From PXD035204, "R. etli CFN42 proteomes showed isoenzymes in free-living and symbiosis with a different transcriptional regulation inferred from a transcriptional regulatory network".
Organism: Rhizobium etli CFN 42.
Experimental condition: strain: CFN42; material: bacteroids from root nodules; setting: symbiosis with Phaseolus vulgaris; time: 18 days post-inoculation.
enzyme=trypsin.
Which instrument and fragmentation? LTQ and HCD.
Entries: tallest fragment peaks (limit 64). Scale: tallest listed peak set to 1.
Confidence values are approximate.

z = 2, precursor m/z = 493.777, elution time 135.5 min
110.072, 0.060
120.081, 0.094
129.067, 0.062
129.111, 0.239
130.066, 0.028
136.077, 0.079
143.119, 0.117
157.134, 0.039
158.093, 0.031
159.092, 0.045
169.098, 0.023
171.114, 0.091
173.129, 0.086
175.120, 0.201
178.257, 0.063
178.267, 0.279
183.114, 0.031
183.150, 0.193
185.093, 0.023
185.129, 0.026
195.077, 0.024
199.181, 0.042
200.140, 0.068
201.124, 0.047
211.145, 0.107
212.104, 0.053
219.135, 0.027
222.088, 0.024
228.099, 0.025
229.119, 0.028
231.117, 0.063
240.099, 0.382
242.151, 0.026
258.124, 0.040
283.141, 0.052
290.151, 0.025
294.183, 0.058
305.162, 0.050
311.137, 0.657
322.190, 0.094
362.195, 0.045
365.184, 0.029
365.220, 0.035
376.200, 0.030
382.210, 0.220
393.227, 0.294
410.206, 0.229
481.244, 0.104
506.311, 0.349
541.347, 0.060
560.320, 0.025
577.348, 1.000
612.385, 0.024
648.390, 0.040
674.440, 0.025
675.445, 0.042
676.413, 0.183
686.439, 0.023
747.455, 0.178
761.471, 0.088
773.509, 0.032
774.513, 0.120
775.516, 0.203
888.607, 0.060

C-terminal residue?
R, arginine.

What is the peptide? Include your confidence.
(-17.03)-QQAVALAFR (prob. 99%)

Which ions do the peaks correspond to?
y1 175.120, y2 322.190, y3 393.227, y4 506.311, y5 577.348, y6 676.413, y7 747.455, b2 240.099, b3 311.137, b4 410.206, b5 481.244, y1-NH3 158.093, y2-NH3 305.162, y3-NH3 376.200, y5-NH3 560.320, b2-H2O 222.088, a2 212.104, a3 283.141, a4 382.210, internal AV-CO 143.119, internal AL-CO 157.134, internal AV 171.114, internal AL 185.129, internal AVA 242.151, immonium F 120.081

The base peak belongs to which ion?
m/z 577.348: y5, the last 5 residues (ALAFR), charge 1+.